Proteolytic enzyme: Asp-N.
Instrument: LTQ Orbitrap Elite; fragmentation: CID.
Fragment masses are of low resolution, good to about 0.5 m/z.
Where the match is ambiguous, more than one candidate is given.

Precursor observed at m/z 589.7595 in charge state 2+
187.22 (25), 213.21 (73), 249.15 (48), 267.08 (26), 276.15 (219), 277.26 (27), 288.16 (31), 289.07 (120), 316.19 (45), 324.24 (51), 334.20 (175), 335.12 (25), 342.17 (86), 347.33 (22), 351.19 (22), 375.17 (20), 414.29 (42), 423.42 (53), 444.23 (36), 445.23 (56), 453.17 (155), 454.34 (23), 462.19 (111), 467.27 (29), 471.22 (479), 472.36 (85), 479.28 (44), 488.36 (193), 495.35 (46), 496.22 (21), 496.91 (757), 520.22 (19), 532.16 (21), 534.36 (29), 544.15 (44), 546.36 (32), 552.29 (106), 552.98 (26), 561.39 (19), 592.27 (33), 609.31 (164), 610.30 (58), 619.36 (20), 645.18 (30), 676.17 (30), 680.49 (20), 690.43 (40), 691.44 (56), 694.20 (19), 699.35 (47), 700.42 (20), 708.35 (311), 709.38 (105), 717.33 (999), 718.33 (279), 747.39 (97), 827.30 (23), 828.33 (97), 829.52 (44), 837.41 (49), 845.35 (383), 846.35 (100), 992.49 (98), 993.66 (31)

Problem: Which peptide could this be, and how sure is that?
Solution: DAFQFVEEHG
Assignment confidence: very strong

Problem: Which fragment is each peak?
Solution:
187.22 → b2
213.21 → y2
316.19 → b3-H2O
324.24 → y3-H2O
334.20 → b3
342.17 → y3
444.23 → b4-H2O
445.23 → b4-NH3
453.17 → y4-H2O
454.34 → y4-H2O iso1
462.19 → b4
471.22 → y4
472.36 → y4 iso1
496.91 → y8++
552.29 → y5-H2O or b9++
592.27 → b5-NH3
609.31 → b5
610.30 → b5 iso1
690.43 → b6-H2O
691.44 → b6-NH3
699.35 → y6-H2O
700.42 → y6-H2O iso1
708.35 → b6
709.38 → b6 iso1
717.33 → y6
718.33 → y6 iso1
827.30 → y7-H2O
828.33 → y7-NH3
829.52 → y7-NH3 iso1
837.41 → b7
845.35 → y7
846.35 → y7 iso1
992.49 → y8
993.66 → y8 iso1

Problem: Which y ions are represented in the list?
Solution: y2, y3, y4, y6, y7 and y8.